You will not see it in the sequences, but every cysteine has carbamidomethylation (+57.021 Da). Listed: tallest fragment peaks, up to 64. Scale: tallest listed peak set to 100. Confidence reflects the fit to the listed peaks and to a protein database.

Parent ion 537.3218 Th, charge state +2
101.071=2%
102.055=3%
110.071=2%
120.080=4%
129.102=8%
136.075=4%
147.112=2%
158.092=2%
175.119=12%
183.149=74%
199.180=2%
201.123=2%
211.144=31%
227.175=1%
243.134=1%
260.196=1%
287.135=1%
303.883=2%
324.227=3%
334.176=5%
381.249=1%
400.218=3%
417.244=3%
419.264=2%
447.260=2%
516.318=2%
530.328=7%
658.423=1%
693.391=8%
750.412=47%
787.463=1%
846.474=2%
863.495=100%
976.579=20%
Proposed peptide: PILGYIIER
Match confidence: long shot
Runners-up: PILGYILER (long shot); PIIGYLIER (long shot)
Measured neutral mass: 1072.629 Da
Annotation for the leading candidate: 102.06 -> imm(E), 136.08 -> imm(Y), 158.09 -> y1-NH3, 175.12 -> y1, 183.15 -> a2, 199.18 -> internal IL-CO, 211.14 -> b2, 227.18 -> internal IL, 243.13 -> internal IE, 287.14 -> y2-NH3, 324.23 -> b3, 334.18 -> internal LGY, 381.25 -> b4, 400.22 -> y3-NH3, 417.24 -> y3, 447.26 -> internal ILGY, 530.33 -> y4, 693.39 -> y5, 750.41 -> y6, 846.47 -> y7-NH3, 863.50 -> y7, 976.58 -> y8

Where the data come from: Source species: Homo sapiens. The sample: material: right atrium biopsy; clinical group: mitral valve regurgitation; fraction: 12. The proteins underwent trypsin digestion. The spectra come from Q Exactive, and fragmentation was by HCD.